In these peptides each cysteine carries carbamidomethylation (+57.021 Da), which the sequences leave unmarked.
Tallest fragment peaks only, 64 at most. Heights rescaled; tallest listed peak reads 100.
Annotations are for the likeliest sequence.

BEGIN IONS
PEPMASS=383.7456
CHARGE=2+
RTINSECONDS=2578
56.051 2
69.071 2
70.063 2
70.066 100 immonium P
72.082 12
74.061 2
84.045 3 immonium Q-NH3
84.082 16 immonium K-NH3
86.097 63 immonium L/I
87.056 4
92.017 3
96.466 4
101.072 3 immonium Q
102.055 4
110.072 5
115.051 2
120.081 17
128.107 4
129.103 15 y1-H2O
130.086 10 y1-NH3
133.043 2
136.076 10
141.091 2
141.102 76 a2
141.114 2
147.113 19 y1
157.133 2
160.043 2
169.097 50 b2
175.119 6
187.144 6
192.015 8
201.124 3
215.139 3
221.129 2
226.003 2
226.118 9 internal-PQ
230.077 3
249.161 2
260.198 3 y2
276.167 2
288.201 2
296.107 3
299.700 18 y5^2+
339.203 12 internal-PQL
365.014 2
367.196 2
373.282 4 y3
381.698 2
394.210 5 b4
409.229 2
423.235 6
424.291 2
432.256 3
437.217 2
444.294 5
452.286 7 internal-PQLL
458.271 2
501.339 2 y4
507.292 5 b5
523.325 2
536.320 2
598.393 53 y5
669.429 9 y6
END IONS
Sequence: PAPQLLK
How sure: firm
PTMs: none
Elemental formula: C36H63N9O9
Theoretical neutral mass: 765.4749 Da
Explained intensity: 75%
Cleavages seen: 6 of 6
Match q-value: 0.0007
From protein: Glutathione S-transferase (WBGene00094744, A0A2A6BUC9)
Protein positions: 2-8
Precursor neutral mass: 765.477 Da
Order not shown by the fragments: none

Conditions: Species listed for the study: Caenorhabditis briggsae and Pristionchus pacificus. The study tests whether the nematode GTSF-1 binds the RNA-dependent RNA polymerase RRF-3, rather than PIWI, across nematode species, and maps the binding domain. Immunoprecipitation with mass spectrometry of GTSF-1 from gravid adult lysates of C. briggsae and P. pacificus was compared with rabbit IgG control pull-downs or gtsf-1 deletion animals, with 4 biological replicates. Sample details: material: whole animals (gravid adults); genotype: wild type; treatment: IgG control (rabbit IgG); time: adult; extract: immunoprecipitation. Proteins were subjected to digestion with trypsin. The instrument was Q Exactive Plus, and the fragmentation method was HCD.